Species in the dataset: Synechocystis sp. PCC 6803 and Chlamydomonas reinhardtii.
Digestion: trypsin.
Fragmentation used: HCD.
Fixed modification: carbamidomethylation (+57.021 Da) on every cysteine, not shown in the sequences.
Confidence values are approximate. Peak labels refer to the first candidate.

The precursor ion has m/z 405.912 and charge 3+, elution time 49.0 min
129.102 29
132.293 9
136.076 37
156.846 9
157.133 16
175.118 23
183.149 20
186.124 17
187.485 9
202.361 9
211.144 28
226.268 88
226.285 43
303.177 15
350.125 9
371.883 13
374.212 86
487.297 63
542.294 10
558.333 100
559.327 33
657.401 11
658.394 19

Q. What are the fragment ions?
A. {"136.08": "imm Y", "175.12": "y1", "183.15": "int. PL-CO", "186.12": "b2", "211.14": "int. PL", "303.18": "y2", "374.21": "y3", "487.30": "y4", "542.29": "b5-NH3", "558.33": "y5", "559.33": "b5", "657.40": "y6", "658.39": "b6"}

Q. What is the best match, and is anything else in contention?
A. GKPLYVALAQR - 99%

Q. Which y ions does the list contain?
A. y1, y2, y3, y4, y5 and y6.